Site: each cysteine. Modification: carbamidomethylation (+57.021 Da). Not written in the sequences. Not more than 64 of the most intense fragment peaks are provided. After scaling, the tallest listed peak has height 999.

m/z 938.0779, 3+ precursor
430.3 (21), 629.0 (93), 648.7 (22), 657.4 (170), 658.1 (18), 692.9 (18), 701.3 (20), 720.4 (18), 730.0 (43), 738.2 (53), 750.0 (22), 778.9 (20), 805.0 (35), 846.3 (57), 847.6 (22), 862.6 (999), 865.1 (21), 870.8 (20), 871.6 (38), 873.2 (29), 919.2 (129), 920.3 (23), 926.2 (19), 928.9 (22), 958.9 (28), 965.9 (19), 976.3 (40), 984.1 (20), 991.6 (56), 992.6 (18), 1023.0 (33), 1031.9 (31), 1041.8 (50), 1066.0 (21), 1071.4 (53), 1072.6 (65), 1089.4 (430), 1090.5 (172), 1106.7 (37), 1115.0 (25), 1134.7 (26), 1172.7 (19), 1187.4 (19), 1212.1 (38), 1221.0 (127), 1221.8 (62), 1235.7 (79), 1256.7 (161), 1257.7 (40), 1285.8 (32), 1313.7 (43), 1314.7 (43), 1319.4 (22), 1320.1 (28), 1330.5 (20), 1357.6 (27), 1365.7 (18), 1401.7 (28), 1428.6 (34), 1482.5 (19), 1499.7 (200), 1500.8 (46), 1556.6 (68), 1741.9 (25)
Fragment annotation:
mz,ion
430.3,y4
846.3,y7
629.0,y11++
657.4,y12++
862.6,y18++
919.2,y19++
1115.0,y22++
1221.0,y24++
976.3,b10
1089.4,b11
1357.6,b15
1428.6,b16
1499.7,b17
1556.6,b18
1134.7,b24++
1066.0,y22-H3PO4++
1212.1,y24-H2O++
991.6,b11-H3PO4
1071.4,b11-H2O
1330.5,b16-H3PO4
1401.7,b17-H3PO4
701.3,b17-H3PO4++
730.0,b18-H3PO4++
1256.7,y11 or y25++
992.6,b11-H3PO4 isotope
1090.5,b11 isotope
1500.8,b17 isotope
Proposed sequence: SVGGAPDS(+79.97)PQLPGGGAAGPSPEWDDSPAR (confidence 99%)
Calculated monoisotopic mass: 2811.2137 Da; Error: -0.7 ppm; Share of listed intensity explained: 73%; Precursor neutral mass: 2811.212 Da

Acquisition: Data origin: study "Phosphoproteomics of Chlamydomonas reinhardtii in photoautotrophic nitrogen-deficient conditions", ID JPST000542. Conditions of this sample: organism: Chlamydomonas reinhardtii; material: cells; medium: photoautotrophic, nitrogen-deficient, air with 5% CO2. The peptides come from proteins digested with trypsin. The spectra were recorded on LTQ Orbitrap. Fragment m/z values are accurate only to about 0.5.